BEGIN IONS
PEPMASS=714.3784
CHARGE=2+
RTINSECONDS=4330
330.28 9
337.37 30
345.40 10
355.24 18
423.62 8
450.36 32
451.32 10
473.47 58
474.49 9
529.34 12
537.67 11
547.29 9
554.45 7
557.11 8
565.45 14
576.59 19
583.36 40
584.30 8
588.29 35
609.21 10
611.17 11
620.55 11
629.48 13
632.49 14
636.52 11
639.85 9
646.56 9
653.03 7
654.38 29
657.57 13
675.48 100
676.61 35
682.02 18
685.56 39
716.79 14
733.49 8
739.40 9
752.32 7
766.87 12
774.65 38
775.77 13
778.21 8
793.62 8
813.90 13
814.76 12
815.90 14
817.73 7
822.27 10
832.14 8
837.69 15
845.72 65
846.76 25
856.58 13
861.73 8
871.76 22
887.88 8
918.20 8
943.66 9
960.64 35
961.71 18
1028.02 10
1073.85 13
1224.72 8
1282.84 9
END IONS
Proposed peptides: {"(-17.03)-QAATLDAVSDGRLK": "secure, 99%"}
PTMs: cyclisation to pyroglutamate on the N-terminus
Molecular formula: C60H102N18O22
Error: +0.4 ppm
Intensity explained: 53%
Backbone bonds with an ion: 7 of 13
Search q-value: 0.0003
Observed mass: 1426.742 Da
Order not shown by the fragments: Q1-T4, G11-K14
Ion assignments:
b(4): 355.24
y(8)²⁺: 423.62
b(5)-H2O: 450.36
y(4): 473.47
y(4) iso1: 474.49
y(10)²⁺: 537.67
b(6)-H2O: 565.45
b(6): 583.36
b(6) iso1: 584.30
y(5): 588.29
b(7): 654.38
y(6): 675.48
y(6) iso1: 676.61
y(7): 774.65
y(7) iso1: 775.77
y(8): 845.72
y(8) iso1: 846.76
y(9): 960.64
y(9) iso1: 961.71

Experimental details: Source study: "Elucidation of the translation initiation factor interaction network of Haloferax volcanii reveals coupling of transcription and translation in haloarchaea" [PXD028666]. The biological material was derived from Haloferax volcanii. Sample details: material: cytoplasmic extract, nickel affinity eluate; extract: His6-tag co-affinity isolation, tryptic digest. Digest: trypsin. Instrument = LTQ Orbitrap Velos; fragmentation = CID. The fragment scans are low resolution (about ±0.5 m/z).